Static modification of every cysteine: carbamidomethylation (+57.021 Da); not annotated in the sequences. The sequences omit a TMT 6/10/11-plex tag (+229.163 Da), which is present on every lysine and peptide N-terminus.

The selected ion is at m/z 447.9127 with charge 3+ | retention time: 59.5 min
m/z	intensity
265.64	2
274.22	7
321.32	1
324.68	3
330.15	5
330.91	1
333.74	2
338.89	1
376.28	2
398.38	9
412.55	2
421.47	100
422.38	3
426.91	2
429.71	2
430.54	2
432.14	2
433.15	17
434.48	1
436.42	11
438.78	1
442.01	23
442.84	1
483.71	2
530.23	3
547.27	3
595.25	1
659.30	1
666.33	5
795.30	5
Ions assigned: 376.28: y1 | 433.15: y2 | 547.27: y3 | 274.22: y3++ | 666.33: b4 | 795.30: b5 | 398.38: b5++ | 530.23: y3-NH3 | 324.68: b4-H2O++ | 442.01: precursor-H2O+++
Suggested sequence: MFSAENGK [very strong]
PTMs: only the fixed ones; Explained intensity: 35%; Backbone bonds with an ion: 4 of 7; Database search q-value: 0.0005; Source protein: Transaldolase (Taldo1, Q93092); Neutral mass: 1340.716 Da

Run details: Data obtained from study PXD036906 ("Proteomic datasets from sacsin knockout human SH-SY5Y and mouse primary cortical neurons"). Derived from Mus musculus. Enzymatic digestion was performed using trypsin. Fragmentation by CID. Fragment tolerance: 0.5 m/z.